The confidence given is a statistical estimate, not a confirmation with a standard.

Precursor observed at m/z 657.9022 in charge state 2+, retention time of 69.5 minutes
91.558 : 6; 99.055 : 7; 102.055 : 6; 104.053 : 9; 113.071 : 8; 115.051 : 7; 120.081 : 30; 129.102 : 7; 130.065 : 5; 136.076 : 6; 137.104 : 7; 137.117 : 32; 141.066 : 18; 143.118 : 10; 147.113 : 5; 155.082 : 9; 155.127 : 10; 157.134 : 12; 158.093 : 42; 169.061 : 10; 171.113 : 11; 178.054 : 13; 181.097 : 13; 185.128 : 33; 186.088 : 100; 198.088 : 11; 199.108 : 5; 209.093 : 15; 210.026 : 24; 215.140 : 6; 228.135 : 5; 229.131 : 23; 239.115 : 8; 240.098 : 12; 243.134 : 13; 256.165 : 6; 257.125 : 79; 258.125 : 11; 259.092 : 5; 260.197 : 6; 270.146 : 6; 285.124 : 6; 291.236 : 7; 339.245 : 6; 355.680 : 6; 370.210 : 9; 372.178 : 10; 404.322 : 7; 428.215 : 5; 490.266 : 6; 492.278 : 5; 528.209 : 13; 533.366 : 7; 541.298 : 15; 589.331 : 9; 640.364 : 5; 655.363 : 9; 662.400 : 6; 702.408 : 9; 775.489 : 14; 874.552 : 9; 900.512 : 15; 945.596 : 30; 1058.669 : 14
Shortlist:
- NAAIAVLEELK(+8)K(+8) (0.99)
Modified residues: a heavy SILAC label on K11 and a heavy SILAC label on K12
Molecular formula: C46[13C]12H103N11[15N]4O18
Precursor mass error: +0.7 ppm
Bonds covered: 10 of 11
Peak annotations: 186.088 b2; 257.125 b3; 158.093 a2; 185.128 internal AI; 137.117 y1-H2O; 945.596 y8; 229.131 a3; 1058.669 y9; 775.489 y6; 243.134 internal LE; 240.098 b3-NH3; 157.134 internal AI-CO; 171.113 internal AV; 143.118 internal AV-CO; 169.061 b2-NH3; 372.178 internal LEE; 155.127 y1; 370.210 b4; 874.552 y7; 239.115 b3-H2O; 533.366 y4; 291.236 y2; 404.322 y3; 102.055 imm E; 256.165 internal AAI; 662.400 y5; 215.140 internal LE-CO; 259.092 internal EE

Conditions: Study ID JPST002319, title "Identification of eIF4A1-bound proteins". Sample: Homo sapiens. The study identifies proteins bound to the translation initiation factor eIF4A1 in HEK293 cells. Lysates from unlabelled naive cells and heavy-labelled cells expressing SBP-tagged eIF4A1 were subjected to streptavidin pulldown and pooled for a single SILAC LC-MS/MS analysis. The sample: strain: HEK293; material: cells; extract: streptavidin pulldown; silac mix: light naive cells vs heavy SBP-tagged eIF4A1-expressing cells. Digestion protease: trypsin. Instrument = Q Exactive.